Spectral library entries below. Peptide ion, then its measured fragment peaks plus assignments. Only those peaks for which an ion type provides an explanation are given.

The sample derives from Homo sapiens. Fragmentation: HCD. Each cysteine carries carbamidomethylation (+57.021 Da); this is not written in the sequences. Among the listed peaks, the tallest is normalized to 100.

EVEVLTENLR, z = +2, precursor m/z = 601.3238
175.119	4	y1
201.123	34	a2
211.108	20	b2-H2O
229.118	28	b2
288.202	2	y2
324.193	1	internal EVL-H2O
328.186	2	internal VEV
340.150	30	b3-H2O
342.200	3	internal EVL
358.161	26	b3
373.213	5	y6 2+
402.246	10	y3
413.742	2	y7-H2O 2+
422.748	3	y7 2+
429.233	3	a4
439.219	30	b4-H2O
457.230	13	b4
478.262	2	y8-H2O 2+
487.269	2	y8 2+
531.289	24	y4
542.318	2	a5
552.306	6	b5-H2O
570.314	5	b5
592.313	4	p-H2O 2+
592.807	2	p-NH3 2+
614.323	2	y5-H2O
615.311	2	y5-NH3
632.336	92	y5
653.348	3	b6-H2O
727.414	4	y6-H2O
728.399	2	y6-NH3
745.420	100	y6
844.488	38	y7
955.527	4	y8-H2O
973.531	48	y8
Conf.: 0.99

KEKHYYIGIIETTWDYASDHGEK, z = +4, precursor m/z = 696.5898
102.055	5	imm. E
110.072	13	imm. H
129.102	37	y1-H2O
130.087	14	y1-NH3
136.076	100	imm. Y
143.118	17	internal IG-CO
147.113	20	y1
159.092	97	imm. W
171.113	5	internal IG
185.093	8	internal TT-H2O
203.103	6	internal TT
215.139	8	internal IE-CO
240.133	5	b2-H2O
243.134	17	internal IE
284.198	10	internal IGI
288.133	5	internal TW
299.140	5	internal YY-CO
302.113	16	internal WD
327.134	4	internal YY
333.178	13	y3
343.686	11	b5 2+
344.182	4	internal IET
372.172	4	y7 2+
386.239	5	b3
403.160	6	internal TWD
425.214	20	b6 2+
453.706	6	y8 2+
470.235	37	y4
481.761	25	b7 2+
505.286	12	b4-H2O
510.268	21	b8 2+
511.215	6	y9 2+
523.304	13	b4
558.301	4	b9-NH3 2+
566.813	48	b9 2+
585.267	12	y5
595.741	12	y10-NH3 2+
604.256	19	y10 2+
623.354	24	b10 2+
654.775	6	y11 2+
672.296	48	y6
686.358	11	b5
687.880	23	b11 2+
705.305	12	y12 2+
729.395	17	b12-H2O 2+
738.398	10	b12 2+
743.333	60	y7
760.821	5	y13-H2O 2+
769.816	10	y13 2+
779.921	21	b13-H2O 2+
788.918	12	b13 2+
789.425	13	b13 2+ 13C
826.364	12	y14 2+
849.418	15	b6
888.394	4	y8-H2O
906.398	50	y8
911.414	11	y16 2+
939.483	19	b15 2+
962.517	8	b7
1019.525	13	b8
1021.422	72	y9
1132.619	20	b9
1207.500	28	y10
1308.533	11	y11
1409.597	12	y12
Conf.: 0.99

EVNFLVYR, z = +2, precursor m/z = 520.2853
112.088	3	imm. R-NH3
120.081	37	imm. F
136.076	15	imm. Y
157.108	5	y1-H2O
158.093	12	y1-NH3
175.119	62	y1
185.165	5	internal LV-CO
201.124	83	a2
211.108	44	b2-H2O
213.160	4	internal LV
214.118	5	internal VN
229.119	11	b2
233.165	8	internal FL-CO
234.124	27	internal NF-CO
261.159	6	internal FL
262.119	14	internal NF
320.173	3	y2-H2O
321.155	25	y2-NH3
325.151	96	b3-H2O
338.183	73	y2
343.161	5	b3
375.203	14	internal NFL
420.226	8	y3-NH3
437.251	99	y3
472.220	21	b4-H2O
533.310	5	y4-NH3
550.336	100	y4
585.303	2	b5-H2O
697.404	38	y5
794.425	10	y6-NH3
811.448	51	y6
Conf.: 0.90